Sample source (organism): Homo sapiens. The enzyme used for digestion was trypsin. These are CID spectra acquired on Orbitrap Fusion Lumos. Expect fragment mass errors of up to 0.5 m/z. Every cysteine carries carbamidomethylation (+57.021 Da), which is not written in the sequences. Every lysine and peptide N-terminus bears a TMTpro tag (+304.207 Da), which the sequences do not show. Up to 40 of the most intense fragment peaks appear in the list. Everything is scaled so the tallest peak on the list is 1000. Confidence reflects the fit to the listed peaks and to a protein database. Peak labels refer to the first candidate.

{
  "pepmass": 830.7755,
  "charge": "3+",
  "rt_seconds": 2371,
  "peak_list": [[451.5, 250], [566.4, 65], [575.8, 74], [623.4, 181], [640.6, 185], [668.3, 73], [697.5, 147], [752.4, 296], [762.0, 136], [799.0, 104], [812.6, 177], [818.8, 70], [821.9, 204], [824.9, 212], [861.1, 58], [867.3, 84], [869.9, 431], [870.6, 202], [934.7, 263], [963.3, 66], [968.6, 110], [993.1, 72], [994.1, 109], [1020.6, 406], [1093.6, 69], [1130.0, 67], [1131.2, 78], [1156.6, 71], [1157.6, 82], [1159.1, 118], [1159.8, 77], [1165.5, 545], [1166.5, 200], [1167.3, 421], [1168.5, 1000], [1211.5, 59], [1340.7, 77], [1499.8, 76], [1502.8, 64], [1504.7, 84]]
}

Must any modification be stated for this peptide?
The answer is no.

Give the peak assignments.
451.5 y1; 566.4 y2; 575.8 b5^2; 623.4 y3; 640.6 b6^2; 697.5 b7^2; 752.4 y4; 762.0 b8^2; 812.6 b9^2; 824.9 prec-H2O^3; 861.1 b10-H2O^2; 867.3 y5; 869.9 b10^2; 934.7 b11^2; 963.3 b12^2; 968.6 y6; 1020.6 b13^2; 1211.5 y8; 1340.7 y9

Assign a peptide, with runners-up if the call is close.
AENKVENETDEGDK 0.99

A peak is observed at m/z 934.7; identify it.
The identity of the m/z 934.7 peak is b11^2: the first 11 residues (AENKVENETDE), charge 2+.

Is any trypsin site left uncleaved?
The chain stayed uncut after K4, which makes 1.

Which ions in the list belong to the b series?
b5, b6, b7, b8, b9, b10, b11, b12 and b13.